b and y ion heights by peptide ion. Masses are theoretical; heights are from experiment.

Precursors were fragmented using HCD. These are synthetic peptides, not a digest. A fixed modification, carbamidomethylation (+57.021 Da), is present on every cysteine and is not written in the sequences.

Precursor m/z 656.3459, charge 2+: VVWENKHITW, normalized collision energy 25
199.144 280 b2
205.097 280 y1
306.145 719 y2
385.223 40 b3
447.235 80 b7 2+
503.777 120 b8 2+
554.301 519 b9 2+
556.288 40 y4
557.277 999 y8 2+
606.812 200 y9 2+
798.426 160 y6
927.468 200 y7
1006.547 320 b8
1113.548 519 y8

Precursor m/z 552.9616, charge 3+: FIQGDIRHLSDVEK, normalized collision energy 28
147.113 40 y1
261.160 120 b2
276.155 20 y2
375.224 40 y3
389.218 30 b3
492.267 10 y8 2+
548.809 220 y9 2+
577.283 20 y5
606.323 10 y10 2+
634.833 290 y11 2+
641.831 20 b11 2+
691.365 50 b12 2+
698.863 999 y12 2+
755.405 130 y13 2+

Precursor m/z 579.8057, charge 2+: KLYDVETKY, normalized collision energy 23
182.081 454 y1
242.186 363 b2
310.176 393 y2
405.250 182 b3
411.224 757 y3
489.269 363 b8 2+
520.277 424 b4
540.266 212 y4
619.345 333 b5
639.335 393 y5
748.388 848 b6
754.362 242 y6
849.435 999 b7
917.425 999 y7
977.530 363 b8
1030.509 757 y8

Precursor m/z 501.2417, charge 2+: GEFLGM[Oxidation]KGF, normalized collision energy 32
166.086 190 y1
187.071 529 b2
223.108 40 y2
334.140 360 b3
334.675 60 y6 2+
351.203 410 y3
408.210 60 y7 2+
498.238 80 y4
555.260 999 y5
668.344 430 y6
815.412 200 y7
836.397 30 b8

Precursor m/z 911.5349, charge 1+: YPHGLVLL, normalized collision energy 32
245.186 90 y2
261.123 80 b2
398.182 669 b3
455.204 420 b4
568.288 689 b5
651.419 999 y6
667.356 909 b6
748.472 210 y7
780.440 460 b7

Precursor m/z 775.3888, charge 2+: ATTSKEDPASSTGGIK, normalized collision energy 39
147.113 210 y1
173.092 140 b2
260.197 50 y2
274.140 30 b3
317.218 70 y3
361.172 20 b4
374.240 230 y4
475.287 140 y5
562.320 150 y6
595.307 50 y12 2+
618.309 80 b6
638.823 30 y13 2+
649.352 250 y7
689.346 40 y14 2+
720.389 90 y8
733.336 100 b7
817.441 999 y9
901.426 30 b9
932.468 230 y10
1061.511 230 y11
1189.606 70 y12
1276.638 70 y13
1290.581 30 b14
1377.686 20 y14

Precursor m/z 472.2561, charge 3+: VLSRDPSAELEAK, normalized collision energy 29
147.113 90 y1
213.160 70 b2
218.150 170 y2
286.164 10 b5 2+
347.193 30 y3
422.724 20 y8 2+
460.277 70 y4
558.288 20 y10 2+
571.320 60 b5
589.319 70 y5
601.804 999 y11 2+
658.346 589 y12 2+
660.356 80 y6
747.388 30 y7
755.405 20 b7
826.442 20 b8
844.441 50 y8
955.484 20 b9
959.468 10 y9

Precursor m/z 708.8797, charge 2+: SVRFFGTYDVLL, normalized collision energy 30
132.102 40 y1
187.108 90 b2
245.186 320 y2
343.209 80 b3
398.211 10 b7 2+
479.743 20 b8 2+
490.277 30 b4
537.256 370 b9 2+
586.790 30 b10 2+
637.346 120 b5
694.367 80 b6
795.415 130 b7
958.478 60 b8
1073.505 999 b9
1172.573 609 b10
1285.658 60 b11

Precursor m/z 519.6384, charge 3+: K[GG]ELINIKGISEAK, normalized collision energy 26
147.113 220 y1
218.150 899 y2
347.193 20 y3
356.703 30 b5 2+
366.716 140 y7 2+
372.188 210 b2
423.258 60 y8 2+
434.225 70 y4
477.293 30 b7 2+
480.280 150 y9 2+
485.272 150 b3
505.803 50 b8 2+
536.822 200 y10 2+
547.309 50 y5
562.345 70 b9 2+
593.364 799 y11 2+
598.356 140 b4
604.330 999 y6
605.861 40 b10 2+
657.885 380 y12 2+
670.383 629 b11 2+
705.901 160 b12 2+
712.399 210 b5
732.425 230 y7
825.483 589 b6
845.509 20 y8
959.552 40 y9

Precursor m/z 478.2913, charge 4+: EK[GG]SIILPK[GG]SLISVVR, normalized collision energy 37
175.119 420 y1
274.187 250 y2
372.188 120 b2
373.256 120 y3
459.220 60 b3
460.288 999 y4
556.843 909 y9 2+
572.304 140 b4
573.372 230 y5
685.388 220 b5
686.456 140 y6
773.488 829 y7
798.472 50 b6
1015.626 220 y8

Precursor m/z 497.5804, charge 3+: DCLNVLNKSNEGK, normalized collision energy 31
147.113 200 y1
204.134 306 y2
276.065 611 b2
331.677 24 y6 2+
333.177 59 y3
388.698 223 y7 2+
389.149 24 b3
445.241 341 y8 2+
447.220 106 y4
494.775 388 y9 2+
503.192 71 b4
534.252 411 y5
551.796 694 y10 2+
602.260 82 b5
608.338 999 y11 2+
662.347 247 y6
688.354 118 y12 2+
776.390 505 y7
889.474 576 y8
988.542 129 y9
1102.585 35 y10